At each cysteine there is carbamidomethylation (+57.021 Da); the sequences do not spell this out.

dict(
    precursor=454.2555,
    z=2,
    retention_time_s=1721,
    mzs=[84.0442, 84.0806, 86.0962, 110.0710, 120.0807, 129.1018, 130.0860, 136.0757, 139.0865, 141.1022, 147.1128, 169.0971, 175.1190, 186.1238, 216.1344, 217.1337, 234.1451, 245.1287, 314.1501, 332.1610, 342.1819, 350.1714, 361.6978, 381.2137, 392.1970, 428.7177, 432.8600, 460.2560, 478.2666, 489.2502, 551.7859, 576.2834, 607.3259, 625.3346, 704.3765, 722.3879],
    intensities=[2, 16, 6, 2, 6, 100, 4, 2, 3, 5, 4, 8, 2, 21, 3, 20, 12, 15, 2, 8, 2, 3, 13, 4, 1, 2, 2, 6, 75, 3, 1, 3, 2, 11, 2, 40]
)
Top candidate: GKPFPFSK
Est. probability: 99%
Lower-ranked matches: none close
Mods: none
Elemental formula: C45H66N10O10
Theoretical neutral mass: 906.4963 Da
Precursor error: +0.1 ppm
Share of listed intensity explained: 93%
Protein: Nuclear transport factor 2 domain-containing protein (KIW84_035797, A0A9D4Y338)
Residues: 160-167
Taxon: Pisum sativum
Neutral mass: 906.496 Da
Order not shown by the fragments: G1-K2
Ion assignments: y1-H2O 129.10, y4 478.27, y6 722.39, b2 186.12, int PF-CO 217.13, imm. K-NH3 84.08, int PF 245.13, y6²⁺ 361.70, y2 234.15, y5 625.33, b2-NH3 169.10, int PFS 332.16, imm. F 120.08, y4-H2O 460.26, y1 147.11, y3 381.21, y1-NH3 130.09, y2-H2O 216.13, int PFPF 489.25, int PFPFS 576.28, int PFP 342.18, y6-H2O 704.38, y5-H2O 607.33, int PFS-H2O 314.15, int FPF 392.20

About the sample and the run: Organism of origin: Lathyrus oleraceus. The sample: material: chloroplast membrane fraction; extract: sucrose gradient membrane fraction, in-gel tryptic digest. Proteolysis: trypsin. Recorded on Orbitrap Eclipse.